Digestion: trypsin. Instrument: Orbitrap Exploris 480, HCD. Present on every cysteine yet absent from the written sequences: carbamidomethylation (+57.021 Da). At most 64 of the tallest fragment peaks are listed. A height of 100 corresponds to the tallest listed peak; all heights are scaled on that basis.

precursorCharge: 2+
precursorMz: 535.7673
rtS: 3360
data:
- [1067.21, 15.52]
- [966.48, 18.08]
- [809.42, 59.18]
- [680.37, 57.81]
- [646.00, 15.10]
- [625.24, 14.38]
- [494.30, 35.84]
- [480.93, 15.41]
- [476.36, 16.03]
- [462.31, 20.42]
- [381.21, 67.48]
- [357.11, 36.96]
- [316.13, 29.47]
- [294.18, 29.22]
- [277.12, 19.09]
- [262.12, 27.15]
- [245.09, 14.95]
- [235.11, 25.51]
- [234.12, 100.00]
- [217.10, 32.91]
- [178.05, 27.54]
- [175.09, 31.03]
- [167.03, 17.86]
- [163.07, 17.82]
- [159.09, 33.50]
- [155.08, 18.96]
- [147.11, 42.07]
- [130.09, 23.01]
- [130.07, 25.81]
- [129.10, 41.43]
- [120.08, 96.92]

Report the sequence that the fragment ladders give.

The precursor ion (m/z 535.7673, charge 2+) has a neutral mass of 1069.520 Da.

y series | from C-terminus | start H2O + H+ (19.018):
y1 147.11: +128.09 = K
y2 294.18: +147.07 = F
y3 381.21: +87.03 = S
y4 494.30: +113.09 = L/I
y5 680.37: +186.07 = W
y6 809.42: +129.05 = E
Remainder from the last y ion to MH+: 261.11 = a gap that may be F + N (this step gives no order)

The steps fix [261.11]EWLSFK, where a mass stands for residues that they leave open. L is written for L/I.

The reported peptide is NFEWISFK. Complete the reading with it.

- NF: calculated 261.111, observed 261.11
Total: 1069.523 Da calculated, 1069.520 Da from the precursor.

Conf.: near certain
Peak annotations: 120.08 F immonium | 129.10 y1-H2O+ | 130.09 y1-NH3+ | 147.11 y1+ | 159.09 W immonium | 217.10 SF-H2O internal | 234.12 a2+ | 235.11 SF internal | 245.09 b2-NH3+ | 262.12 b2+ | 277.12 FE internal | 294.18 y2+ | 316.13 EW internal | 381.21 y3+ | 494.30 y4+ | 680.37 y5+ | 809.42 y6+